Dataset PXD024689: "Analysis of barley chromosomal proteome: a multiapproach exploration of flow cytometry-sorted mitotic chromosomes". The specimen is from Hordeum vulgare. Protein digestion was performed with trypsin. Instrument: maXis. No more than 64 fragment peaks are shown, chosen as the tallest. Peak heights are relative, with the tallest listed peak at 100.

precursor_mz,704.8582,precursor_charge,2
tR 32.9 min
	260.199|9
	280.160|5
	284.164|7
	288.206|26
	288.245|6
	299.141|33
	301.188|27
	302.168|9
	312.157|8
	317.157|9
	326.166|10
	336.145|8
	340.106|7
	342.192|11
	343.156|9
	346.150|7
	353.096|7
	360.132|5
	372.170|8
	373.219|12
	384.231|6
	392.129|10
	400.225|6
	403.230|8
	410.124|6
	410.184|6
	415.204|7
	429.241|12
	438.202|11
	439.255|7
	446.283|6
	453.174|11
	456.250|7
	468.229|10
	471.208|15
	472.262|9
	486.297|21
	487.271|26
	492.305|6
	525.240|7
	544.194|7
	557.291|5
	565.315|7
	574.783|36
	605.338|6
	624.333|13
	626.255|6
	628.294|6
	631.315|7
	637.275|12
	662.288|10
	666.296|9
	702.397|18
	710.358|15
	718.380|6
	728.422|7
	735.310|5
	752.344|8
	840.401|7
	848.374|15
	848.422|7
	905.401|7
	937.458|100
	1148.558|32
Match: FLPNPESHWGPK
Reliability: 0.99
Mods: none | Calculated monoisotopic mass: 1407.6935 Da | Precursor error: +5.9 ppm | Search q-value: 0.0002 | From protein: tRNA (guanine(26)-N(2))-dimethyltransferase (LOC123449027, A0A8I6Y0G2) | Organism: Hordeum vulgare | Measured neutral mass: 1407.702 Da
Labelled peaks:
	260.199|9 <unassigned>
	280.160|5 <unassigned>
	284.164|7 <y3-NH3>
	288.206|26 <unassigned>
	288.245|6 <unassigned>
	299.141|33 <unassigned>
	301.188|27 <y3>
	302.168|9 <unassigned>
	312.157|8 <unassigned>
	317.157|9 <unassigned>
	326.166|10 <unassigned>
	336.145|8 <unassigned>
	340.106|7 <unassigned>
	342.192|11 <unassigned>
	343.156|9 <unassigned>
	346.150|7 <unassigned>
	353.096|7 <unassigned>
	360.132|5 <unassigned>
	372.170|8 <unassigned>
	373.219|12 <unassigned>
	384.231|6 <unassigned>
	392.129|10 <unassigned>
	400.225|6 <unassigned>
	403.230|8 <unassigned>
	410.124|6 <unassigned>
	410.184|6 <unassigned>
	415.204|7 <unassigned>
	429.241|12 <unassigned>
	438.202|11 <PNPE internal>
	439.255|7 <unassigned>
	446.283|6 <unassigned>
	453.174|11 <unassigned>
	456.250|7 <unassigned>
	468.229|10 <unassigned>
	471.208|15 <unassigned>
	472.262|9 <b4>
	486.297|21 <unassigned>
	487.271|26 <y4>
	492.305|6 <unassigned>
	525.240|7 <unassigned>
	544.194|7 <unassigned>
	557.291|5 <unassigned>
	565.315|7 <unassigned>
	574.783|36 <y10^2>
	605.338|6 <unassigned>
	624.333|13 <y5>
	626.255|6 <unassigned>
	628.294|6 <unassigned>
	631.315|7 <y11^2>
	637.275|12 <PESHW internal>
	662.288|10 <unassigned>
	666.296|9 <unassigned>
	702.397|18 <unassigned>
	710.358|15 <unassigned>
	718.380|6 <unassigned>
	728.422|7 <unassigned>
	735.310|5 <unassigned>
	752.344|8 <unassigned>
	840.401|7 <y7>
	848.374|15 <unassigned>
	848.422|7 <unassigned>
	905.401|7 <unassigned>
	937.458|100 <y8>
	1148.558|32 <y10>